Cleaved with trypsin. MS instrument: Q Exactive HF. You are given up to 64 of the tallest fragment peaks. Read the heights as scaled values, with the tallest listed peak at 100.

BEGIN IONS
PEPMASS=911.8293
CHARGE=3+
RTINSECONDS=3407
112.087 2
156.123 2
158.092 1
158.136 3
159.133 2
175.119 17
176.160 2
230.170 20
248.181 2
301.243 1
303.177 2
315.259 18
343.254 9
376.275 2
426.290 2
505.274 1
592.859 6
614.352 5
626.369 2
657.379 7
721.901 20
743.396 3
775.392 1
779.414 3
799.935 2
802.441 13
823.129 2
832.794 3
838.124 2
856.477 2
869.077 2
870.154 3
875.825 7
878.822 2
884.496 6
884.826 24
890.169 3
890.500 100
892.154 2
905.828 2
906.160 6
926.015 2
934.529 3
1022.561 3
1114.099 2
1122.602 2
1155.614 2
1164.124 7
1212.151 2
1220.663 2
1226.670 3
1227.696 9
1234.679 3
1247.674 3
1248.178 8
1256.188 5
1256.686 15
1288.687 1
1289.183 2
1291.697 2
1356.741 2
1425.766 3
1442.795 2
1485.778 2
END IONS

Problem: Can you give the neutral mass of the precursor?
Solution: Mass (neutral) 2732.466 Da, computed as (m/z − 1.00728) × 3.

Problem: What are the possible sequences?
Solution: [TMT6plex]-IM[Oxidation]AEK[TMT6plex]EDEELLRPVTTTQR
Estimated confidence: high
Other candidates: none found

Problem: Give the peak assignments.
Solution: parent-CH4SO+++ (890.500); cleaved tag (230.170); y12++ (721.901); a1 (315.259); y1 (175.119); y7 (802.441); b1 (343.254); b7-CH4SO (1227.696); y11++ (657.379); y10++ (592.859); parent-NH3+++ (906.160); y15++ (1022.561); y12-NH3 (1425.766); y13++ (779.414); b2-CH4SO (426.290); y17++ (1122.602); b7 (1291.697); parent-H2O+++ (905.828); immonium R-NH3 (112.087); y12 (1442.795); b8-CH4SO (1356.741); b9-CH4SO (1485.778); y2 (303.177); y17-NH3++ (1114.099); b4-CH4SO (626.369); y4 (505.274); y1-NH3 (158.092); b9++ (775.392)

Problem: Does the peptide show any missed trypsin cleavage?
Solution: The count is 1, after K5.

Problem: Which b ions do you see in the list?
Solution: b1, b7 and b9.

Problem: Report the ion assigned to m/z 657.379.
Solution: Ion: y11++. m/z: 657.379. Corresponds to the last 11 residues (ELLRPVTTTQR), charge 2+.

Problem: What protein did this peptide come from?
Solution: Titin (TTN, A0A5F5PKC5), residues 33086 to 33104.